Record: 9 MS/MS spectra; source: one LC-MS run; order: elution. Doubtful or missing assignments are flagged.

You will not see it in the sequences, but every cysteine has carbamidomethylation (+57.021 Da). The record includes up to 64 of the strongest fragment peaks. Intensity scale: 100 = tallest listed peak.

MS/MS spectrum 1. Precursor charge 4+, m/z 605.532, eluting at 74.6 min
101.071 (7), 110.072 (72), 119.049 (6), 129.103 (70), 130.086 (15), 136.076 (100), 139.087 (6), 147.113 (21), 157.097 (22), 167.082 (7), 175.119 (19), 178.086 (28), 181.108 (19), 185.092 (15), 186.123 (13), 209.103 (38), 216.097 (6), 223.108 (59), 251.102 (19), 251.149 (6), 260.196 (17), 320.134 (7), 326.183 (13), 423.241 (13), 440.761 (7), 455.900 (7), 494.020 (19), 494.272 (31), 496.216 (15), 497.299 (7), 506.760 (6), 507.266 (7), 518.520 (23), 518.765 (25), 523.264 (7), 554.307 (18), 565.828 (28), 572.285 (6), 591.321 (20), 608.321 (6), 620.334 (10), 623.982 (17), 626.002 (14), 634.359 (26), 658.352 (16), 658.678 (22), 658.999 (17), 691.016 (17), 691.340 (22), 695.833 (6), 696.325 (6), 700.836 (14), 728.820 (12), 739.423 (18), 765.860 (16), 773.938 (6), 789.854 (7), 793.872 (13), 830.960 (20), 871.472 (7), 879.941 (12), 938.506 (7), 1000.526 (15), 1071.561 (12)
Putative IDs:
1) YSPSQNS(ph)PIHHIPSRRS(ph)PAK	60%
2) YSPSQNS(ph)PIHHIPS(ph)RRSPAK	20%
The site of the modification is ambiguous.
Protein match: Bcl-2-associated transcription factor 1 (BCLAF1, Q9NYF8)
Species: Homo sapiens
Observed mass: 2418.099 Da
Peak identities (first sequence):
136.076 immonium Y
110.072 immonium H
129.103 y1-H2O
223.108 a2
565.828 y10-H3PO4 2+
634.359 y11-H3PO4 2+
147.113 y1
251.102 b2
739.423 y13-H3PO4 2+
130.086 y1-NH3
879.941 y15-H3PO4 2+
497.299 y9-H3PO4 2+
440.761 y8-H3PO4 2+
101.071 immonium Q
455.900 y11 3+

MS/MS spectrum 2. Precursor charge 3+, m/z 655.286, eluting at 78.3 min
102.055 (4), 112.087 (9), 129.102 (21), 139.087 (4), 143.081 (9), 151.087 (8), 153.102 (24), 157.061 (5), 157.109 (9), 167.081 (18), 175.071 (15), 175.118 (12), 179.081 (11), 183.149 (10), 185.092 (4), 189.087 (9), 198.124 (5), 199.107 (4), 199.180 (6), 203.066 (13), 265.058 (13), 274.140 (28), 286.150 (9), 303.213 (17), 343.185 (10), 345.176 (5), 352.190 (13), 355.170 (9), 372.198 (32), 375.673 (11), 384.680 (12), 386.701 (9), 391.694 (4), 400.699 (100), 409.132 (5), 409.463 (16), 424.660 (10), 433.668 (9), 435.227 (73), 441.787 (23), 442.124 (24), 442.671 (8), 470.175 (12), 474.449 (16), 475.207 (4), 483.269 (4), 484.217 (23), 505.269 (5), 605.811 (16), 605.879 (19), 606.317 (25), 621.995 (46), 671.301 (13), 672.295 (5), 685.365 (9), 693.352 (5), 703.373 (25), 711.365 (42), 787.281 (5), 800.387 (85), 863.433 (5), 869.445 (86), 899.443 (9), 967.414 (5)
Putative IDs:
1) TSSKESS(ph)PIPS(ph)PTSDRK	50%
2) TSS(ph)KESSPIPS(ph)PTSDRK	25%
3) TSSKES(ph)SPIPS(ph)PTSDRK	15%
The site of the modification is ambiguous.
Protein match: Spectrin beta chain, non-erythrocytic 1 (SPTBN1, Q01082)
Species: Homo sapiens
Observed mass: 1962.836 Da
Peak identities (first sequence):
869.445 y8-H3PO4
435.227 y8-H3PO4 2+
606.317 y5
703.373 y6
484.217 y8 2+
129.102 y1-H2O
303.213 y2
352.190 y6 2+
343.185 y6-H2O 2+
899.443 b9-H3PO4
189.087 b2
386.701 y7-H3PO4 2+
685.365 y6-H2O
433.668 b8-H2O 2+
112.087 immonium R-NH3
442.671 b8 2+
967.414 y8
345.176 int(SKE)
787.281 b7
505.269 y4
102.055 immonium E
475.207 y8-H2O 2+

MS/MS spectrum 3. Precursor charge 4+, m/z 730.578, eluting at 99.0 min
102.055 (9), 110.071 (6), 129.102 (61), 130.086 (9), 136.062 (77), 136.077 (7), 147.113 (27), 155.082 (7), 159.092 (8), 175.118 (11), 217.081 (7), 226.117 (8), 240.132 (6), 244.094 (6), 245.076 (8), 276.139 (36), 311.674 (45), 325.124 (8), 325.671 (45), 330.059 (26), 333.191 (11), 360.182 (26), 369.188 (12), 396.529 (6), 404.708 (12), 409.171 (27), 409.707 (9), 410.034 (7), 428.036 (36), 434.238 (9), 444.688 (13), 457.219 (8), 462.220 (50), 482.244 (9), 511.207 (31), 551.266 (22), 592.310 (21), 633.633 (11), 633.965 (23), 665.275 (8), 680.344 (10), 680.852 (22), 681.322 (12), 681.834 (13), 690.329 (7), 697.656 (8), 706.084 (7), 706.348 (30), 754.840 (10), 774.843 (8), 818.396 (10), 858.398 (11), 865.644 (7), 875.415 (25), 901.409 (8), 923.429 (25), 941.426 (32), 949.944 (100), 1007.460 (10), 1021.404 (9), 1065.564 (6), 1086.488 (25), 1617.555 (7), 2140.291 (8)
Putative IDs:
1) SRTHS(ph)VSADPSCRPGPGSQGPESATWK	85%
2) S(ph)RTHSVSADPSCRPGPGSQGPESATWK	5%
The site of the modification is ambiguous.
Modifications: phosphorylation on S5
Molecular formula: C117H184N39O45PS
Explained intensity: 63%
Backbone bonds with an ion: 12 of 26
Protein match: Capping protein, Arp2/3 and myosin-I linker protein 2 (CARMIL2, Q6F5E8)
Species: Homo sapiens
Observed mass: 2918.283 Da
Peak identities (first sequence):
949.944 y18 2+
129.102 y1-H2O
462.220 b9-H3PO4 2+
325.671 b6-H3PO4 2+
276.139 b5-H3PO4 2+
941.426 y18-NH3 2+
511.207 b9 2+
409.171 b7-H2O 2+
147.113 y1
875.415 y8
1086.488 y21 2+
923.429 b9-H3PO4
633.965 y18 3+ 13C
551.266 b5-H3PO4
592.310 y5
444.688 b8-H2O 2+
369.188 b7-H3PO4 2+
404.708 b8-H3PO4 2+
333.191 y2
858.398 y8-NH3
633.633 y18 3+
1007.460 y19 2+
818.396 y7
102.055 immonium E
482.244 b4
434.238 y3
130.086 y1-NH3
1021.404 b9
409.707 y7 2+
159.092 immonium W
325.124 b5 2+
901.409 y17 2+
217.081 int(ES)
706.084 p-H3PO4 4+
155.082 int(PG)
110.071 immonium H

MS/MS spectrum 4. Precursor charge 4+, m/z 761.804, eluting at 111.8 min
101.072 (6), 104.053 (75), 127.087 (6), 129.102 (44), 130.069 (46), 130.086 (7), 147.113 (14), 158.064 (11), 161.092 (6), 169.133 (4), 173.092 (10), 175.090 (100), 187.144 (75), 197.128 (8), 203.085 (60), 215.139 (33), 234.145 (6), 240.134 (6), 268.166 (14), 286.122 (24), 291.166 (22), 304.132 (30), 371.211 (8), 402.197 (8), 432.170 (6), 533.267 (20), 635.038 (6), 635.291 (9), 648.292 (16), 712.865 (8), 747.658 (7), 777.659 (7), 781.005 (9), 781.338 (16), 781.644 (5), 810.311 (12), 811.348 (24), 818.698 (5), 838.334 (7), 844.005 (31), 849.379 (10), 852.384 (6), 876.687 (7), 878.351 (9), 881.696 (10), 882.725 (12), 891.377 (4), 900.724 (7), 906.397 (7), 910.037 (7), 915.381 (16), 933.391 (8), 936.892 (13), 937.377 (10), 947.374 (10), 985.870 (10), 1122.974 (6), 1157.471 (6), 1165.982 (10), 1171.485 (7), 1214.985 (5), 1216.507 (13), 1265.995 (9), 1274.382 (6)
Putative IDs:
1) MATLTSGGEKPNKDLES(ph)CS(ph)DDDNQGSK	85%
2) MATLTS(ph)GGEKPNKDLESCS(ph)DDDNQGSK	5%
3) MATLTS(ph)GGEKPNKDLES(ph)CSDDDNQGSK	5%
The site of the modification is ambiguous.
Modifications: phosphorylation on S17 and phosphorylation on S19
Molecular formula: C113H188N34O56P2S2
Explained intensity: 58%
Backbone bonds with an ion: 8 of 26
Protein match: G patch domain-containing protein 4 (GPATCH4, Q5T3I0)
Species: Homo sapiens
Observed mass: 3043.187 Da
Peak identities (first sequence):
175.090 a2
104.053 immonium M
187.144 int(TL-CO)
203.085 b2
129.102 y1-H2O
215.139 int(TL)
304.132 b3
286.122 b3-H2O
291.166 y3
533.267 y5
648.292 y6
147.113 y1
947.374 y9-H3PO4
985.870 y17-H3PO4 2+
173.092 int(AT)
878.351 y8
197.128 int(TL-H2O)
402.197 y4-NH3
130.086 y1-NH3
234.145 y2
101.072 immonium Q
1214.985 y22-H3PO4 2+

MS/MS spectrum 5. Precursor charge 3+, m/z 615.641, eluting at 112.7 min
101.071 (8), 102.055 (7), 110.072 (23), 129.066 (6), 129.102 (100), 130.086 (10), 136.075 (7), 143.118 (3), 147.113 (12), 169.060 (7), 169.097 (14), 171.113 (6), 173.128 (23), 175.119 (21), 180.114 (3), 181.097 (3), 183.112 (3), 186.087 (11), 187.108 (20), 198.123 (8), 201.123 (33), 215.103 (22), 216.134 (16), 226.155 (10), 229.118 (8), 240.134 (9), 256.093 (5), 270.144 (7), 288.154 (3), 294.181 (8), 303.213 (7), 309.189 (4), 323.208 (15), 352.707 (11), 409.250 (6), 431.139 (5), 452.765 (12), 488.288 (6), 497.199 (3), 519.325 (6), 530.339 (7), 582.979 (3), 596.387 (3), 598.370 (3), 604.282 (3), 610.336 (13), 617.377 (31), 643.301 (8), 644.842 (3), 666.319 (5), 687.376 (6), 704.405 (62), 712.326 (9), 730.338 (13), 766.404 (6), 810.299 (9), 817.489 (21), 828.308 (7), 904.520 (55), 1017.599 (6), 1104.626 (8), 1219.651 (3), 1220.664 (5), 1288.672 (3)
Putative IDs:
1) SKS(ph)DATASISLSSNLKR	55%
2) SKSDAT(ph)ASISLSSNLKR	40%
The site of the modification is ambiguous.
Protein match: Phosphatidylinositol 4-kinase beta (PI4KB, Q9UBF8)
Species: Homo sapiens
Observed mass: 1843.901 Da
Peak identities (first sequence):
704.405 y6
904.520 y8
201.123 int(SI)
617.377 y5
173.128 int(SI-CO)
175.119 y1
817.489 y7
216.134 b2
730.338 b8-H3PO4
452.765 y8 2+
352.707 y6 2+
810.299 b8-H2O
1104.626 y10
198.123 b2-H2O
643.301 b7-H3PO4
828.308 b8
270.144 int(SIS-H2O)
303.213 y2
530.339 y4
409.250 y7 2+
766.404 y15-H3PO4 2+
1017.599 y9
687.376 y6-NH3
666.319 b14-H3PO4 2+
309.189 y5 2+
183.112 int(SI-H2O)
288.154 int(SIS)
582.979 p-H3PO4 3+

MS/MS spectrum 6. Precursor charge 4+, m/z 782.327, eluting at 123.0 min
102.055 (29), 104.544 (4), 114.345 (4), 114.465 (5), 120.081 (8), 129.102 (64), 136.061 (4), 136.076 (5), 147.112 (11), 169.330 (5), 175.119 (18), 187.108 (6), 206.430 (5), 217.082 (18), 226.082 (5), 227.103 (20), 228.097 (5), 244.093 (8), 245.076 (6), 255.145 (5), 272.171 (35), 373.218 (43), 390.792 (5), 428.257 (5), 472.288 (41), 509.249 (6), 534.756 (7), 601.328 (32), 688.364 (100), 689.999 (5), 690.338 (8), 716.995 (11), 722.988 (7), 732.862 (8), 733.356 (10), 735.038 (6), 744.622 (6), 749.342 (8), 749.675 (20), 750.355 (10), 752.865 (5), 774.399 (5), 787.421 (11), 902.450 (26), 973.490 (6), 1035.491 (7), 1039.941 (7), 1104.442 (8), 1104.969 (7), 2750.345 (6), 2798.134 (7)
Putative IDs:
1) KVTSPSSSSSSS(ph)SSDSESDDEADVSEVTPR	15%
2) KVTSPSSSSSSSSS(ph)DSESDDEADVSEVTPR	15%
3) KVTSPSSSSSSSS(ph)SDSESDDEADVSEVTPR	15%
4) KVTSPSSSSSSSSSDS(ph)ESDDEADVSEVTPR	15%
The site of the modification is ambiguous.
Observed mass: 3125.279 Da
Peak identities (first sequence):
688.364 y6
373.218 y3
472.288 y4
272.171 y2
601.328 y5
102.055 immonium E
902.450 y8
217.082 int(SE)
175.119 y1
787.421 y7
1035.491 b11
187.108 int(VS)
509.249 b11-H2O 2+
245.076 int(DE)
973.490 y9
255.145 y2-NH3
774.399 b8

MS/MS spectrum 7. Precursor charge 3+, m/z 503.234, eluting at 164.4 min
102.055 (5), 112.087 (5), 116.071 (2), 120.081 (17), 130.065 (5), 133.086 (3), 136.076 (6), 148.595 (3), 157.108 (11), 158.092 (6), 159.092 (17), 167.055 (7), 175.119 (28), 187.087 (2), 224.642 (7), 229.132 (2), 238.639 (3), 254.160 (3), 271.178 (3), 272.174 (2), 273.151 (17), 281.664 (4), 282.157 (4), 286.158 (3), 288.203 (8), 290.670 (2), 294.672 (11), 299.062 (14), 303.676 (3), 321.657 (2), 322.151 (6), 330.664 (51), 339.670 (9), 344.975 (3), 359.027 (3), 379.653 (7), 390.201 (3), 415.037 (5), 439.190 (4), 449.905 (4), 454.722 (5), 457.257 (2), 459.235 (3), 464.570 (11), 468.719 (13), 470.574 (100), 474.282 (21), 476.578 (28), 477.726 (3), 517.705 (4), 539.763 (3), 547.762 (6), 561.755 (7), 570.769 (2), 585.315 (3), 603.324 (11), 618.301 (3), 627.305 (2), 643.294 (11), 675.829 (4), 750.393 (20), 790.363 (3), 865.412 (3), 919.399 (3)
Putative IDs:
1) RRYS(ph)DFEWLR	99%
Modifications: phosphorylation on S4
Molecular formula: C65H95N20O20P
Explained intensity: 66%
Backbone bonds with an ion: 8 of 9
Protein match: Sorting nexin-3 (SNX3, O60493)
Species: Homo sapiens
Observed mass: 1506.680 Da
Peak identities:
470.574 p-H3PO4 3+
330.664 b5-H3PO4 2+
175.119 y1
474.282 y3
750.393 y5
120.081 immonium F
273.151 b4-H3PO4 2+
159.092 immonium W
468.719 b7-H3PO4 2+
157.108 b2 2+
603.324 y4
288.203 y2
379.653 b5 2+
561.755 b8-H3PO4 2+
136.076 immonium Y
158.092 y1-NH3
102.055 immonium E
112.087 immonium R-NH3
517.705 b7 2+
271.178 y2-NH3
585.315 y4-H2O
618.301 b9-H3PO4 2+
865.412 y6
238.639 b3 2+
148.595 b2-NH3 2+
457.257 y3-NH3
627.305 y9-H3PO4 2+
229.132 y3-NH3 2+

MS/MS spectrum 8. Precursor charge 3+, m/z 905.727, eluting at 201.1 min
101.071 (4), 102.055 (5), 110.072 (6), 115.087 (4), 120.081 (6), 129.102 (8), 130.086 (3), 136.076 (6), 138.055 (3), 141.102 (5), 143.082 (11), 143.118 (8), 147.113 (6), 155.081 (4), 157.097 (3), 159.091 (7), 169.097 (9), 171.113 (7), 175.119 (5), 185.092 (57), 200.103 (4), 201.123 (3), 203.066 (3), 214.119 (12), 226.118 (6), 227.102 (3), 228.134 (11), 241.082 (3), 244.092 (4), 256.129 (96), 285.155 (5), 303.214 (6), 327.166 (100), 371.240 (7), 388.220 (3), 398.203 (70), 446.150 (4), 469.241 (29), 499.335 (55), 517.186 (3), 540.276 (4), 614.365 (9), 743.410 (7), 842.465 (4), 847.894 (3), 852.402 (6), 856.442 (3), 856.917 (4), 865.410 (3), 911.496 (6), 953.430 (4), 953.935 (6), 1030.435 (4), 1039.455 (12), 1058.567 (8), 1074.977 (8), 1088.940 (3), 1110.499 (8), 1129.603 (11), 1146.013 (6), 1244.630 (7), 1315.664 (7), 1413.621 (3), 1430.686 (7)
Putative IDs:
1) (ac)-AAAAAAAGDSDSWDADAFS(ph)VEDPVRK	99%
Modifications: acetylation on the N-terminus and phosphorylation on S19
Molecular formula: C112H168N31O46P
Explained intensity: 85%
Backbone bonds with an ion: 12 of 25
Protein match: Eukaryotic translation initiation factor 3 subunit J (EIF3J, O75822)
Species: Homo sapiens
Observed mass: 2714.159 Da
Peak identities:
327.166 b4
256.129 b3
398.203 b5
185.092 b2
499.335 y4
469.241 b6
1039.455 y19-H3PO4 2+
214.119 int(AAA)
1129.603 y10-H3PO4
143.082 int(AA)
228.134 a3
614.365 y5
1110.499 y21-H3PO4 2+
1074.977 y20-H3PO4 2+
1058.567 y9-H3PO4
129.102 y1-H2O
1315.664 y12-H3PO4
743.410 y6
1244.630 y11-H3PO4
1430.686 y13-H3PO4
159.091 immonium W
120.081 immonium F
911.496 y8-H3PO4
1146.013 y22-H3PO4 2+
303.214 y2
852.402 y15-H3PO4 2+
147.113 y1
953.935 y17-H3PO4 2+ 13C
285.155 int(AAAA)
102.055 immonium E
115.087 int(AA-CO)
200.103 int(AAG)
244.092 int(AGD)
842.465 y7
540.276 b7
953.430 y17-H3PO4 2+
203.066 int(DS)
157.097 a2
130.086 y1-NH3

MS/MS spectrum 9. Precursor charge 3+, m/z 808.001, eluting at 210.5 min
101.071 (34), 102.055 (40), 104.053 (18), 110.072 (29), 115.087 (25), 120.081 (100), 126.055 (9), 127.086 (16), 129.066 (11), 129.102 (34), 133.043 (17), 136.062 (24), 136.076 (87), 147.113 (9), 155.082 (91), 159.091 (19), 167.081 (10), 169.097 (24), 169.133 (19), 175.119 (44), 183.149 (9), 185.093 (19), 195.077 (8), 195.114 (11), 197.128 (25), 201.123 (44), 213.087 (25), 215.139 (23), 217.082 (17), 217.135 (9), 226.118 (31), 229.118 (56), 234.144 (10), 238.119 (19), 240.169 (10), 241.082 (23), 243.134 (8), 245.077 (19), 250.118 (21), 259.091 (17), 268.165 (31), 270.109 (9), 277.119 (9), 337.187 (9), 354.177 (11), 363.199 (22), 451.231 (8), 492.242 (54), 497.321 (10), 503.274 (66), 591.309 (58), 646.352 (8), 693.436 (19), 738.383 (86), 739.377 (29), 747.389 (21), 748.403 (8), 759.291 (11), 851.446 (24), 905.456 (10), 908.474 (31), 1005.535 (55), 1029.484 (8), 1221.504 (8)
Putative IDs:
1) VEYAYS(ph)DNS(ph)LDPGLFVESTR	55%
2) VEY(ph)AYSDNS(ph)LDPGLFVESTR	10%
3) VEYAY(ph)SDNS(ph)LDPGLFVESTR	10%
4) VEYAY(ph)S(ph)DNSLDPGLFVESTR	5%
The site of the modification is ambiguous.
Observed mass: 2420.981 Da
Peak identities (first sequence):
120.081 immonium F
155.082 int(PG)
136.076 immonium Y
738.383 y6
503.274 y9 2+
591.309 y5
229.118 b2
1005.535 y9
492.242 y4
175.119 y1
201.123 a2
102.055 immonium E
268.165 int(PGL)
908.474 y8
213.087 int(DP)
363.199 y3
185.093 int(DP-CO)
217.082 int(ES)
127.086 int(PG-CO)
270.109 int(DPG)

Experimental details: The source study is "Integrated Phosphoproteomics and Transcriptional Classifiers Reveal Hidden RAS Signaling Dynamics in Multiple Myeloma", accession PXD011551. Taxonomy: Homo sapiens. Phosphoproteomics of human multiple myeloma cell lines to study RAS-related signaling. Here two lines, MM.1S and AMO-1, are profiled in three biological replicates each, label-free. Experimental condition: health: multiple myeloma; strain: AMO-1; extract: phosphopeptide enrichment (Fe3+-IMAC). Protease for the digest: trypsin. The mass spectrometer used was Q Exactive Plus, with HCD as the fragmentation method.